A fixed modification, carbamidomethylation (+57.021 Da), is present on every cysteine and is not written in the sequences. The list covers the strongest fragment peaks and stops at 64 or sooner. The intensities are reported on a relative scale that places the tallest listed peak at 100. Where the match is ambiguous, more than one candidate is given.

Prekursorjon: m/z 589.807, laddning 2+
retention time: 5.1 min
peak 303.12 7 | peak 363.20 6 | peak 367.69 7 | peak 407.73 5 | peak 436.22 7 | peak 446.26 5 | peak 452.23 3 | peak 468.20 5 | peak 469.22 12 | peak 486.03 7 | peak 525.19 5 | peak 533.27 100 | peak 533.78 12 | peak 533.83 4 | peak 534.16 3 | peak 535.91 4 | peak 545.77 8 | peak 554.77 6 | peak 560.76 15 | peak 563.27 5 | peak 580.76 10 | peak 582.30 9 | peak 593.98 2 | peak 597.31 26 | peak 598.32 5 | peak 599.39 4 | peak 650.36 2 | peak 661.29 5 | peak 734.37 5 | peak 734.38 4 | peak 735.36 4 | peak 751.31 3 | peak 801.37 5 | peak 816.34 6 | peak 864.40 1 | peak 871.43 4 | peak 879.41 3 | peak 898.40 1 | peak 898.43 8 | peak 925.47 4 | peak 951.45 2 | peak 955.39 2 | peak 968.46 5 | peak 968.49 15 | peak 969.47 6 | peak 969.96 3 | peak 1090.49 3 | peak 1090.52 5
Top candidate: IPPHHPHTSR - almost certain
Cleavages seen: 6 of 9
Organism: Homo sapiens
Order taken from the database: P6-H7, T8-R10
Ions assigned:
- y3, 363.20
- y6^2, 367.69
- y7^2, 436.22
- y9^2, 533.27
- y5, 597.31
- y6, 734.37
- y7, 871.43
- y8-NH3, 951.45
- y8, 968.49

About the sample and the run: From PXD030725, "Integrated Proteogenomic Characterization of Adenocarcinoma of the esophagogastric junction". In terms of species, the sample is from Homo sapiens. The proteins were cleaved with trypsin. Which instrument? autoflex.